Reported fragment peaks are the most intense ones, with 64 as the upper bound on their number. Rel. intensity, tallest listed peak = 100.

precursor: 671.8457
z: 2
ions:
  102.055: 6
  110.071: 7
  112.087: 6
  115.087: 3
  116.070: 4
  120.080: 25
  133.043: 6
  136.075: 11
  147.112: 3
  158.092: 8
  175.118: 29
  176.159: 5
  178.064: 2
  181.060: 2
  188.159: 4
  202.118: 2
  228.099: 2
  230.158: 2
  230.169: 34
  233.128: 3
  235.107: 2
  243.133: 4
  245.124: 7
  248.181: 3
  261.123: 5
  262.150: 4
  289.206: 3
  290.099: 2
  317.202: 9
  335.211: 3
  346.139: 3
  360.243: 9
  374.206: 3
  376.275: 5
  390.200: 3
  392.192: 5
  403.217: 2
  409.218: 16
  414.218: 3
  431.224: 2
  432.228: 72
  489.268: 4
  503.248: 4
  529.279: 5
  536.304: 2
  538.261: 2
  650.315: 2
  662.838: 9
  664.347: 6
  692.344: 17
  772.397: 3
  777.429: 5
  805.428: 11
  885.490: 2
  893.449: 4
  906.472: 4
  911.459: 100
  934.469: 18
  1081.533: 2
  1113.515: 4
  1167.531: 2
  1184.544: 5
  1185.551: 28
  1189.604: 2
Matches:
  (+229.16)-SDPYLEFSR: 0.99
PTMs: a TMT 6/10/11-plex tag on the N-terminus | Precursor error: +0.1 ppm | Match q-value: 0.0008 | Neutral mass: 1341.677 Da
Annotated peaks:
immonium E: 102.06
immonium R-NH3: 112.09
immonium F: 120.08
immonium Y: 136.08
y1-NH3: 158.09
y1: 175.12
cleaved tag: 230.17
internal-FS: 235.11
internal-LE: 243.13
y2-NH3: 245.12
y4-NH3²⁺: 261.12
y2: 262.15
a1: 289.21
b1: 317.20
internal-PYL: 374.21
internal-LEF: 390.20
y3-NH3: 392.19
y3: 409.22
b2-H2O: 414.22
b2: 432.23
internal-PYLE: 503.25
b3: 529.28
y4: 538.26
internal-PYLEF: 650.32
p-H2O²⁺: 662.84
a4: 664.35
b4: 692.34
a5: 777.43
b5: 805.43
y7-H2O: 893.45
a6: 906.47
y7: 911.46
b6: 934.47
b7: 1081.53

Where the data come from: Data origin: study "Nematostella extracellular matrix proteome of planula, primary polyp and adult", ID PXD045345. The sample was taken from Nematostella vectensis. Recorded for this sample: material: decellularized mesoglea (extracellular matrix). The proteins underwent trypsin digestion. Which instrument? Q Exactive.